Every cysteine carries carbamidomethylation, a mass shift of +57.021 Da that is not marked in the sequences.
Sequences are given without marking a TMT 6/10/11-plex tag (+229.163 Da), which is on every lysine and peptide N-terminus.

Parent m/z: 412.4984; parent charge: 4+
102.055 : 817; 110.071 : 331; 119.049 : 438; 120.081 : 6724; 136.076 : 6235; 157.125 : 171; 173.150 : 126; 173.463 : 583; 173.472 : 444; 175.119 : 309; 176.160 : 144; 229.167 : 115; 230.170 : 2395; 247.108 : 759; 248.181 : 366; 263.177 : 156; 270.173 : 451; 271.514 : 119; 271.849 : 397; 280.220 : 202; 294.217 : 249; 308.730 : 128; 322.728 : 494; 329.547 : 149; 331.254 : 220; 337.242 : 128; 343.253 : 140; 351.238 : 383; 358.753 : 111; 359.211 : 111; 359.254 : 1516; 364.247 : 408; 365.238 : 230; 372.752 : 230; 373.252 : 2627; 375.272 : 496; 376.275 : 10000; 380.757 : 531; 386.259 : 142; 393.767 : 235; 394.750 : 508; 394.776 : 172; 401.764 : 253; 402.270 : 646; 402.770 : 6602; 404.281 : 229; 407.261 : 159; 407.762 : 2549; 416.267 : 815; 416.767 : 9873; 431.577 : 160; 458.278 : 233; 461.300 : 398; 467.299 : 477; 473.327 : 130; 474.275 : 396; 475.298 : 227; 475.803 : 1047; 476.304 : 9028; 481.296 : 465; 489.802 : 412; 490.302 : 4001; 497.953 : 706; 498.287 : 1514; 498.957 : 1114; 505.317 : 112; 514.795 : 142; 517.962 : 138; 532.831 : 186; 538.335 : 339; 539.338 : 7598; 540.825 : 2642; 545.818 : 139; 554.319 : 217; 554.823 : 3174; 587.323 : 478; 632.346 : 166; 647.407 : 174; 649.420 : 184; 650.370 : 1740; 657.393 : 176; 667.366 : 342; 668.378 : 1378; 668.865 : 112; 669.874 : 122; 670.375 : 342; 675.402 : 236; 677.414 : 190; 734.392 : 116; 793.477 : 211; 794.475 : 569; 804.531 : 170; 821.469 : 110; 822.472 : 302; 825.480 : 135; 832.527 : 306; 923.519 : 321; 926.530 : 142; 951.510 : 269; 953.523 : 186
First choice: KGTSFEYK 99%
Mods: only the fixed ones; Calculated monoisotopic mass: 1645.9648 Da; Intensity explained: 59%; Backbone bonds with an ion: 7 of 7; Organism: Chaetomium thermophilum; Order not shown by the fragments: none
What each peak is: 376.275 = y1 | 539.338 = y2 | 270.173 = y2(2+) | 668.378 = y3 | 294.217 = b1(2+) | 322.728 = b2(2+) | 373.252 = b3(2+) | 832.527 = b4 | 416.767 = b4(2+) | 490.302 = b5(2+) | 554.823 = b6(2+) | 650.370 = y3-18 | 364.247 = b3-18(2+) | 407.762 = b4-18(2+) | 481.296 = b5-18(2+) | 545.818 = b6-18(2+) | 804.531 = a4 | 102.055 = E immonium | 120.081 = F immonium | 136.076 = Y immonium | 230.170 = intact tag

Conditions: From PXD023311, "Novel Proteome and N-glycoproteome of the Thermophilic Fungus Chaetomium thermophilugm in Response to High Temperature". organism=Thermochaetoides thermophila. Sample details: strain: CGMCC 3.17990; material: mycelium; medium: CCM medium; time: 3 days growth; temperature: 30, 50 and 55 °C mixed in one TMT set; fraction: 15. The proteins were cleaved with trypsin. Precursors were fragmented using HCD; instrument: Q Exactive Plus.